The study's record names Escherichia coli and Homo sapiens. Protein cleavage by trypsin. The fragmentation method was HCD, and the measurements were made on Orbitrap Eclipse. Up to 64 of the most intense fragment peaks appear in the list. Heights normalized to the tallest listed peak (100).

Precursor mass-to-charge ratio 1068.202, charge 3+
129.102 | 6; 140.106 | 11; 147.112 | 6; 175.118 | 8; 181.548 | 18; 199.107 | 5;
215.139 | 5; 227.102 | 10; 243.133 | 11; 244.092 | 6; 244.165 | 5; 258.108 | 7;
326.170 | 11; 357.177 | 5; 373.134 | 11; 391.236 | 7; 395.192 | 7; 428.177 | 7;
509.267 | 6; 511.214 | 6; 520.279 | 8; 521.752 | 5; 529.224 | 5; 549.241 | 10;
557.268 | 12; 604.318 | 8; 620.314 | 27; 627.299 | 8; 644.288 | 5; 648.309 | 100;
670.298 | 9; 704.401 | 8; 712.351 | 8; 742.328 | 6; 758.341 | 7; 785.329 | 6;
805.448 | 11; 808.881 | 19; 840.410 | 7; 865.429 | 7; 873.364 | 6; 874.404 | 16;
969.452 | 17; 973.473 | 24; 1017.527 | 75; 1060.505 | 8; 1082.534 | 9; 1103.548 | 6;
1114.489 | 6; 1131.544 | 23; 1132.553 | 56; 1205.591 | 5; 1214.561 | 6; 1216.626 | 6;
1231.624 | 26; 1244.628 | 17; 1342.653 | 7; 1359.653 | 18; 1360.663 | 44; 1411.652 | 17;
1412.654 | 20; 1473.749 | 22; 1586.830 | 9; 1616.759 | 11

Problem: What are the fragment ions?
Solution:
147.11: y1 +K
391.24: y3 +ML
520.28: y4 +E
704.40: y5 +K[Propionyl]
805.45: y6 +T
1017.53: y8 +PD
509.27: y8^2
1132.55: y9 +D
1231.62: y10 +V
1360.66: y11 +E
1473.75: y12 +I
1586.83: y13 +I
549.24: b4
648.31: b5 +V
874.40: b7 +PE
973.47: b8 +V
1060.51: b9 +S
1131.54: b10 +A
1244.63: b11 +L
1359.65: b12 +D
1616.76: b14 +QE
808.88: b14^2
865.43: b15^2 +I
129.10: y1-H2O
521.75: b9-H2O^2
557.27: b10-H2O^2
620.31: a5
1103.55: a10
1216.63: a11
199.11: int(PE-CO)
215.14: int(EI-CO)
227.10: int(PE)
243.13: int(EI)
244.09: int(DQ)
258.11: int(QE)
326.17: int(VPE)
357.18: int(LDQ)
373.13: int(DQE)
627.30: int(PDTK[Propionyl]E)
758.34: int(PDTK[Propionyl]EM)

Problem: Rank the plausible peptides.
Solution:
- RDNYVPEVSALDQEIIEVDPDTK[Propionyl]EMLK [strong]

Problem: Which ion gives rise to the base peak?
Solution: Assignment for m/z 648.309: b5, i.e. the first 5 residues (RDNYV), charge 1+.

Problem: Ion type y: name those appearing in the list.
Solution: y1, y3, y4, y5, y6, y8, y9, y10, y11, y12 and y13.

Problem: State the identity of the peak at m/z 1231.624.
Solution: m/z 1231.624, ion y10, the last 10 residues (VDPDTKEMLK), charge 1+.